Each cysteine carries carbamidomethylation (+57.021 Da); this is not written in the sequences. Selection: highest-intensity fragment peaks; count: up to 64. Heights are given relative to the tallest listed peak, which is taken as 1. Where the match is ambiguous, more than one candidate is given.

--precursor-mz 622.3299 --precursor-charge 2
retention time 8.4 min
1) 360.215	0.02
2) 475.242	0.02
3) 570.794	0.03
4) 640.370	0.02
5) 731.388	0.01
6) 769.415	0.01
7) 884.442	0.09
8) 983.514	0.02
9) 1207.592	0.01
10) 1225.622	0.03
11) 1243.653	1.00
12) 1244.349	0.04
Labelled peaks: 360.215 is y3, 475.242 is y4, 640.370 is b5, 769.415 is b6, 884.442 is b7, 983.514 is b8, 1243.653 is p
Putative peptide: LREQIEDVNK
Confidence: 0.90
Molecular formula: C52H90N16O19
Calculated monoisotopic mass: 1242.6568 Da
Error: -9.3 ppm
Intensity explained: 90%
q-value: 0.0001
Order not shown by the fragments: L1-I5, N9-K10

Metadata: The proteins underwent trypsin digestion.